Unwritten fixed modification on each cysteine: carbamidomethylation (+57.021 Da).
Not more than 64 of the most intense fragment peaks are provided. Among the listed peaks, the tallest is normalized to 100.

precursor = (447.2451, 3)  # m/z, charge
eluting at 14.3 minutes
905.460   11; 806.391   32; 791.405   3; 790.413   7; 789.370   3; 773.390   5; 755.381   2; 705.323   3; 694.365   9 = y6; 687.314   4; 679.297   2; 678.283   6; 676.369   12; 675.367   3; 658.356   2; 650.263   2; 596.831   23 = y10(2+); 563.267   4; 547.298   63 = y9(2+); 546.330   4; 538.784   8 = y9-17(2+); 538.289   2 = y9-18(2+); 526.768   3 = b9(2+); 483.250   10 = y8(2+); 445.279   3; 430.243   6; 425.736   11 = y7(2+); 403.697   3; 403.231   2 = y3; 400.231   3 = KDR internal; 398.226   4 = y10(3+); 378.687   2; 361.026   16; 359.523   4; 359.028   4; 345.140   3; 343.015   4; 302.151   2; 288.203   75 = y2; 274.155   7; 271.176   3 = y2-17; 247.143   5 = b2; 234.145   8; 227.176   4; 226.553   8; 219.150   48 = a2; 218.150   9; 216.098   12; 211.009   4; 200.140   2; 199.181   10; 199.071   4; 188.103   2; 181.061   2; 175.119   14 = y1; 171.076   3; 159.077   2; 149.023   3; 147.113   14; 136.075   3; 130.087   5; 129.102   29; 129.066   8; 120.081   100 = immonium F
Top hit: FVKDRPGHDLR, 99%
Order taken from the database: P6-H8

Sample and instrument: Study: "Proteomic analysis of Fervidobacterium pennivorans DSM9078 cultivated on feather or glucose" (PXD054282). The sample was prepared from Fervidobacterium pennivorans DSM 9078. The sample: strain: DSM 9078; genome: CP003260. The digestion used trypsin. The peptides were measured on Orbitrap Exploris 480.